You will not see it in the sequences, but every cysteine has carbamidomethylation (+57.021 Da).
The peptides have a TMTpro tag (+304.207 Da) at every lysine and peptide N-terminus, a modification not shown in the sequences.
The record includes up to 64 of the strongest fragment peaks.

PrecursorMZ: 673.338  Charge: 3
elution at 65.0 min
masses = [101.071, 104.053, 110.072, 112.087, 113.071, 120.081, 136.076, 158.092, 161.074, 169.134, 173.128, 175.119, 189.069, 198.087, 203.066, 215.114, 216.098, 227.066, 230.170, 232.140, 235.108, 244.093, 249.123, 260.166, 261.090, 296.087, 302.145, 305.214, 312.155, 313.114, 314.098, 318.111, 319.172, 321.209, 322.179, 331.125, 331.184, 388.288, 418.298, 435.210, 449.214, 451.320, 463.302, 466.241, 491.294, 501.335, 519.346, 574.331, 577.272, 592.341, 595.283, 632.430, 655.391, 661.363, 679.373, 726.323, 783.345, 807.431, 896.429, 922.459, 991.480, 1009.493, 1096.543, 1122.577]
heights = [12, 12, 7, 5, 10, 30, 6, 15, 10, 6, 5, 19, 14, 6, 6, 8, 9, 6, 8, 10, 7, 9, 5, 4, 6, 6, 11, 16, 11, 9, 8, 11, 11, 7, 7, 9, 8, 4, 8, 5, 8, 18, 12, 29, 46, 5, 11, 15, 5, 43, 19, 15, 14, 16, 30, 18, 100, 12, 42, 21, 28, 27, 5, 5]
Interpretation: WTSQDSLLGMEFSGR
P(correct): 0.99
Matched intensity: 80%; Source protein: Fatty acid synthase (FASN, P49327); Precursor neutral mass: 2016.992 Da; Stretches of unproven order: none
Assigned peaks:
mz,ion
101.071,imm(Q)
104.053,imm(M)
112.087,imm(R-NH3)
120.081,imm(F)
158.092,y1-NH3
161.074,GM-CO internal
175.119,y1
189.069,GM internal
198.087,SQ-H2O internal
203.066,DS internal
215.114,y2-NH3
216.098,SQ internal
232.140,y2
235.108,FS internal
244.093,QD internal
261.090,ME internal
302.145,y3-NH3
305.214,whole tag
313.114,SQD-H2O internal
318.111,GME internal
319.172,y3
331.125,SQD internal
449.214,y4-NH3
463.302,a1
466.241,y4
491.294,b1
574.331,b2-H2O
577.272,y5-H2O
592.341,b2
595.283,y5
661.363,b3-H2O
679.373,b3
726.323,y6
783.345,y7
807.431,b4
896.429,y8
922.459,b5
991.480,b6-H2O
1009.493,b6
1096.543,y10
1122.577,b7

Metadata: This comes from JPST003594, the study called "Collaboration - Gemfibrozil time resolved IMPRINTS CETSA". Biological source: Homo sapiens. Sample details: strain: PC3; fraction: 12. Cleavage enzyme: trypsin. Fragmentation by HCD; spectra measured on Q Exactive.